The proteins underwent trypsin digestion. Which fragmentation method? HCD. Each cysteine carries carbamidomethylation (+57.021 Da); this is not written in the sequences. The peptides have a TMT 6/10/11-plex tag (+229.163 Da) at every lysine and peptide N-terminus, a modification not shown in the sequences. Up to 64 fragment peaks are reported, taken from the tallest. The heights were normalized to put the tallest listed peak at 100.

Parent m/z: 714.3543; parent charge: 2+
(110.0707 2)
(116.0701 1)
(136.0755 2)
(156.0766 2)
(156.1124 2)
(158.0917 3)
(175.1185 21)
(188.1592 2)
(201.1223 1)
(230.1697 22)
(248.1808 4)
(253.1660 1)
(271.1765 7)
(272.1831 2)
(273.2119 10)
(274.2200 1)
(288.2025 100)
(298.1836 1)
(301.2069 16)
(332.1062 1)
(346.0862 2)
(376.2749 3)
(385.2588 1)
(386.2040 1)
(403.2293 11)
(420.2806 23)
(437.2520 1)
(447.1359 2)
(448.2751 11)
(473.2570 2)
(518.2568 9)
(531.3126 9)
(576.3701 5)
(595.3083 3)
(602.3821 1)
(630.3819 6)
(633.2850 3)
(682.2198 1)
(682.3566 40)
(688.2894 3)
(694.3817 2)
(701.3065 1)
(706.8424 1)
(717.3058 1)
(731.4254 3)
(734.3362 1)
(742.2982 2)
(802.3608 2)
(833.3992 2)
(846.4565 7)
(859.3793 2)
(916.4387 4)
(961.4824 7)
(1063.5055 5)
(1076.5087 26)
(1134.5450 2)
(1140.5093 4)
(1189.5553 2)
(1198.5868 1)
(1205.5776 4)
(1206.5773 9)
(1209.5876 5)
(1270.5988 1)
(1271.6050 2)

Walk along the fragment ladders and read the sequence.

Precursor m/z 714.3543 at 2+ works out to 1426.694 Da neutral mass.

Starting from water plus a proton (19.018), the y series reads from the C-terminus:
y1 175.1185: +156.1007 = R
y2 288.2025: +113.0840 = L/I
y3 403.2293: +115.0268 = D
y4 518.2568: +115.0275 = D
y5 633.2850: +115.0282 = D
y6 734.3362: +101.0512 = T
y7 833.3992: +99.0630 = V
Gap from the last y ion to MH+: 594.30 = an unread stretch

b ions read from the N-terminal end; the starting point is a proton (1.007):
b1 301.2069: +300.1996 = A with the terminal +229.16
b2 448.2751: +147.0682 = F
b3 595.3083: +147.0332 = M(+15.99)
b4 694.3817: +99.0734 = V
b? 1140.5093: +446.1276 = an unread stretch
Subtract the last b ion from the whole peptide (MH+, less water): 269.18 = perhaps L/I + R (order unknown)

The spectrum is assigned to AFM(+15.99)VTDDDIR, calculated mass 1426.697 Da. The steps do not tell L from I, so the letters chosen there are not shown by the ladders.

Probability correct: 0.99
Peaks accounted for: y2 (288.2025), parent-CH4SO^2 (682.3566), b8-CH4SO (1076.5087), a2 (420.2806), intact tag (230.1697), y1 (175.1185), b1 (301.2069), y3 (403.2293), b2 (448.2751), a1 (273.2119), b3-CH4SO (531.3126), y4 (518.2568), b6-CH4SO (846.4565), b7-CH4SO (961.4824), y2-NH3 (271.1765), b4-CH4SO (630.3819), y9-CH4SO (1063.5055), b8 (1140.5093), y8-CH4SO (916.4387), b3 (595.3083), y5 (633.2850), y1-NH3 (158.0917), b5-CH4SO (731.4254), y7 (833.3992), b4 (694.3817), int. TDDD (447.1359), int. DDD (346.0862), y6-NH3 (717.3058), y6 (734.3362), y3-NH3 (386.2040), int. TDD (332.1062), int. VT (201.1223)